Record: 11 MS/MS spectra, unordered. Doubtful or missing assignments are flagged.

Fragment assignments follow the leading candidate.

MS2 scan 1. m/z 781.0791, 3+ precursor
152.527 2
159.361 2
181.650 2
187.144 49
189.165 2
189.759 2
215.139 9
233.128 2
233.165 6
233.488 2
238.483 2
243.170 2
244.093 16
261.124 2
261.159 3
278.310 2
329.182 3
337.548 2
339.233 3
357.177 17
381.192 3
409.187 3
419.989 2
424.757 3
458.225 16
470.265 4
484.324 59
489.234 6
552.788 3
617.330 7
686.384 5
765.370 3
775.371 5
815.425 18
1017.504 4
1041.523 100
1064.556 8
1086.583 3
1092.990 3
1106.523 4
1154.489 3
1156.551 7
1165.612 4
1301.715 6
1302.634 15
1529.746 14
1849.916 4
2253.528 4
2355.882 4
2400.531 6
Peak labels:
- y(9)+, 1041.523
- y(4)+, 484.324
- a(2)+, 187.144
- y(7)+, 815.425
- internal-INE, 357.177
- b(4)+, 458.225
- internal-NE, 244.093
- y(13)+, 1529.746
- b(2)+, 215.139
- y(10)+, 1156.551
- internal-PYID, 489.234
- y(6)+, 686.384
- internal-INEI, 470.265
- b(3)+, 329.182
- internal-PY, 261.124
- internal-PY-CO, 233.128
Likeliest peptide: TINEILKPYIDPEESDPVIR (90%)
Modified residues: none; Elemental formula: C105H169N25O35; Share of listed intensity explained: 72%; Cleavages seen: 9 of 19

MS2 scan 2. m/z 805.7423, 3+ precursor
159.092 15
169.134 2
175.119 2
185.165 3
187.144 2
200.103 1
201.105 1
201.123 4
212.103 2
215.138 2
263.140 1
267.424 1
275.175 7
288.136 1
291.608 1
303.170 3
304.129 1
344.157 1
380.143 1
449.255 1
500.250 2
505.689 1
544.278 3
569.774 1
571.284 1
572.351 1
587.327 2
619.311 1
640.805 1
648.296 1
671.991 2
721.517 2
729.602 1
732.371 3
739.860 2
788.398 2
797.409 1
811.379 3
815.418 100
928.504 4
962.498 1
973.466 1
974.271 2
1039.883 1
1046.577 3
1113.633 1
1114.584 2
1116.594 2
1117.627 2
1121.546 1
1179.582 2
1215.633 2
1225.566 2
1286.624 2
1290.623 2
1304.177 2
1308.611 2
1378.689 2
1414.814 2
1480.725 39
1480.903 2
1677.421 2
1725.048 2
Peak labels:
- y(7)+, 815.418
- imm(W), 159.092
- y(8)+, 928.504
- y(5)+, 587.327
- y(1)+, 175.119
- y(11)+, 1378.689
- y(10)+, 1215.633
- y(9)+, 1114.584
- b(3)+, 344.157
- b(9)-H2O+, 962.498
- internal-TW, 288.136
Likeliest peptide: QNTPLETPVGYTWIPMLQNGR (90%)
Modified residues: none; Elemental formula: C108H167N29O32S; Share of listed intensity explained: 50%; Cleavages seen: 8 of 20

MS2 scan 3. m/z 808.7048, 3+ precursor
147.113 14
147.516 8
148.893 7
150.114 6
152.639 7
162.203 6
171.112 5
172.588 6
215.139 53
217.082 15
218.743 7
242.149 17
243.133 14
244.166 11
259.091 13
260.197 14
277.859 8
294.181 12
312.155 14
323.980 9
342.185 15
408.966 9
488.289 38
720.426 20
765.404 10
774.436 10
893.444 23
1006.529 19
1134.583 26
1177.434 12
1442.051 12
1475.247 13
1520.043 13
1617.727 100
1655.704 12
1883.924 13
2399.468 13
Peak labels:
- a(2)+, 215.139
- y(4)+, 488.289
- y(9)+, 1134.583
- y(7)+, 893.444
- y(8)+, 1006.529
- internal-PML, 342.185
- y(2)+, 260.197
- b(2)+, 243.133
- y(1)+, 147.113
- b(3)-H2O+, 312.155
- b(10)+, 1177.434
Likeliest peptide: ELSEESEDEELQLEEFPMLK (90%)
Modified residues: none; Elemental formula: C104H162N22O42S; Share of listed intensity explained: 40%; Cleavages seen: 8 of 19

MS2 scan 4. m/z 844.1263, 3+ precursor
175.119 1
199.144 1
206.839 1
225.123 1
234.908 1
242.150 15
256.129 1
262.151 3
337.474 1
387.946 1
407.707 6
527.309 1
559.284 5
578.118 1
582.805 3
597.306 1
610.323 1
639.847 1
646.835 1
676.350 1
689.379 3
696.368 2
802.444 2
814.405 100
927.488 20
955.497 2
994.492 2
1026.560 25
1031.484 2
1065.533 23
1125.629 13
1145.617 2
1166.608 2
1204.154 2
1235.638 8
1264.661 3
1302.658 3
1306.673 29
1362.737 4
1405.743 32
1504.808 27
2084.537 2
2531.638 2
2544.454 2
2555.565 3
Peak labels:
- y(8)+, 814.405
- b(14)+, 1405.743
- b(13)+, 1306.673
- b(15)+, 1504.808
- y(10)+, 1026.560
- y(9)+, 927.488
- b(2)+, 242.150
- y(11)+, 1125.629
- b(12)+, 1235.638
- y(8)++, 407.707
- y(5)+, 559.284
- y(2)+, 262.151
- b(16)++, 802.444
- y(1)+, 175.119
- b(2)-NH3+, 225.123
- internal-PAS, 256.129
- internal-VV, 199.144
Likeliest peptide: LQPSRPAAPTSEAVVVLPASPAESR (90%)
Modified residues: none; Elemental formula: C110H184N32O36; Share of listed intensity explained: 80%; Cleavages seen: 10 of 24

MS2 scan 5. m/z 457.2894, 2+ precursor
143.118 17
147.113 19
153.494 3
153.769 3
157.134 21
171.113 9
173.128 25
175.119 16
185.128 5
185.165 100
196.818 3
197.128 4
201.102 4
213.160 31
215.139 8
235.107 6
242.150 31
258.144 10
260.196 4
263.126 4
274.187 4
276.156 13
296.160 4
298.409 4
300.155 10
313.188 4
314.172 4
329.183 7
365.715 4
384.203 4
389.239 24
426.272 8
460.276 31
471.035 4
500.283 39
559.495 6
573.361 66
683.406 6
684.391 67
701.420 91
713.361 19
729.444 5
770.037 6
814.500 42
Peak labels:
- a(2)+, 185.165
- y(6)+, 701.420
- y(6)-NH3+, 684.391
- y(5)+, 573.361
- y(7)+, 814.500
- y(4)+, 460.276
- b(2)+, 213.160
- internal-LQ, 242.150
- y(3)+, 389.239
- internal-LA-CO, 157.134
- y(1)+, 147.113
- y(2)+, 276.156
- y(2)-H2O+, 258.144
- internal-LQLA, 426.272
- y(6)-H2O+, 683.406
- internal-LA, 185.128
- internal-ALE-H2O, 296.160
- internal-ALE, 314.172
- internal-QLA, 313.188
Likeliest peptide: VLQLALEK (99%)
Modified residues: none; Elemental formula: C42H76N10O12; Share of listed intensity explained: 73%; Cleavages seen: 7 of 7

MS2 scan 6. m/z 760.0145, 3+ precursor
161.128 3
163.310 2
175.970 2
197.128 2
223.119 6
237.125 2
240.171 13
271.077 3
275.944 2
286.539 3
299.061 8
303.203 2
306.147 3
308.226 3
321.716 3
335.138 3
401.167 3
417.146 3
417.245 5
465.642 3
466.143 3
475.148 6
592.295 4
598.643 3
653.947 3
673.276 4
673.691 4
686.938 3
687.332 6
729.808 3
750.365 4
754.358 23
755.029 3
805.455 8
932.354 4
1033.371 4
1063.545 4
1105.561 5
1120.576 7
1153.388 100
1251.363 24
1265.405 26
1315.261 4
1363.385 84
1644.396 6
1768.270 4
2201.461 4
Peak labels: no assignments
Likeliest peptide: unassigned

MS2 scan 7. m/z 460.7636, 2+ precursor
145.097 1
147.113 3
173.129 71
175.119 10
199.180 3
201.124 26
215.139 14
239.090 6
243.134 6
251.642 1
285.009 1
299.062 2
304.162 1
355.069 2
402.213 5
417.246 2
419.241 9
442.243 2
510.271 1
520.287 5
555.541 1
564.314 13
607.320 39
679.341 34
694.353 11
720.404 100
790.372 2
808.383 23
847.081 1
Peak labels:
- y(6)+, 720.404
- a(2)+, 173.129
- y(5)+, 607.320
- b(2)+, 201.124
- y(1)+, 147.113
- y(5)++, 304.162
- y(4)+, 510.271
Likeliest peptide: LSIPHEPK (45%)

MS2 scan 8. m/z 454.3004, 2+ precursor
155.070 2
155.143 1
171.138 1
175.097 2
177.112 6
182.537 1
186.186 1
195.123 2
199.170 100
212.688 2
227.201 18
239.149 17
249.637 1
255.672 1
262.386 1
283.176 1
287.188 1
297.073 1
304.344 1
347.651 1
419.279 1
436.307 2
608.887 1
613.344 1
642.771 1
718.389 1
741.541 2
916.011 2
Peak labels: no assignments
Likeliest peptide: none found

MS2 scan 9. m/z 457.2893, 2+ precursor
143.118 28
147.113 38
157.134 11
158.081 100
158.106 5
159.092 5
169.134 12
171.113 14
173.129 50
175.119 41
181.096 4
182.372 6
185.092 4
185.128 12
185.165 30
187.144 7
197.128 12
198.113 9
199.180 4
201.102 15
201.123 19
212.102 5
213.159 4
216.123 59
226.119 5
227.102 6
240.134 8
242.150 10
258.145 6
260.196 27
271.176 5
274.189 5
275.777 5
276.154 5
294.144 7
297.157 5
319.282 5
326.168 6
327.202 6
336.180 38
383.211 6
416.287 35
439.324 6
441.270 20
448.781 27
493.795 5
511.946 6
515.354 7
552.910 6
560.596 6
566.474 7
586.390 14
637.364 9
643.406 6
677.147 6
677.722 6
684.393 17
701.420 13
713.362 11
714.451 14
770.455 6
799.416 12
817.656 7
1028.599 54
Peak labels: no assignments
Likeliest peptide: not identified

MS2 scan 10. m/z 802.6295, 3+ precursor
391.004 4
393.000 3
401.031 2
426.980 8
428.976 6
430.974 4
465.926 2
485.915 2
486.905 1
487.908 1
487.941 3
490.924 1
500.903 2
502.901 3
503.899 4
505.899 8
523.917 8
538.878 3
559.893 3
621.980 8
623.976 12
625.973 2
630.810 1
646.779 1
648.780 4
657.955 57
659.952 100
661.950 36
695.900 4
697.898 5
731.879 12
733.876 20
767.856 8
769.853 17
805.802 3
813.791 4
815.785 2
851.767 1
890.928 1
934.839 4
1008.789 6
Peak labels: no assignments
Likeliest peptide: no reliable match

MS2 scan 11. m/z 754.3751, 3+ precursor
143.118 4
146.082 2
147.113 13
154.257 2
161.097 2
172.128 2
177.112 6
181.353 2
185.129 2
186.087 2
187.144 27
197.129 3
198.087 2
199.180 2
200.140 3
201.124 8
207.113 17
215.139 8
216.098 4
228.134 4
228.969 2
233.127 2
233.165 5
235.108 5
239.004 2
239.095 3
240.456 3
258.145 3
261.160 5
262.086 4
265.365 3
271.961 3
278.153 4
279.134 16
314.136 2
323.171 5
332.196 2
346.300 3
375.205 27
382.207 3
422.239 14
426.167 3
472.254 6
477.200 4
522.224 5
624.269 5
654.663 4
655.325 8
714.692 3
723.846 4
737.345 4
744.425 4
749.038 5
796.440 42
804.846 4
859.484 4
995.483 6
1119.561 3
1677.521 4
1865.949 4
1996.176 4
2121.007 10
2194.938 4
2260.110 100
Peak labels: no assignments
Likeliest peptide: no peptide assigned

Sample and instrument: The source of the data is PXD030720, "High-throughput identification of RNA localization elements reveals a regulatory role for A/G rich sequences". Organism(s): Mus musculus. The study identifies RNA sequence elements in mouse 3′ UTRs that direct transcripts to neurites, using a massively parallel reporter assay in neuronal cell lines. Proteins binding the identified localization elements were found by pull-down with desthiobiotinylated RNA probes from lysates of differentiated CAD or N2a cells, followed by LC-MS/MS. Cleaved with trypsin. The mass spectrometer used for acquisition was Q Exactive HF. Fragment peaks have been charge-reduced to 1+ wherever their charge could be determined.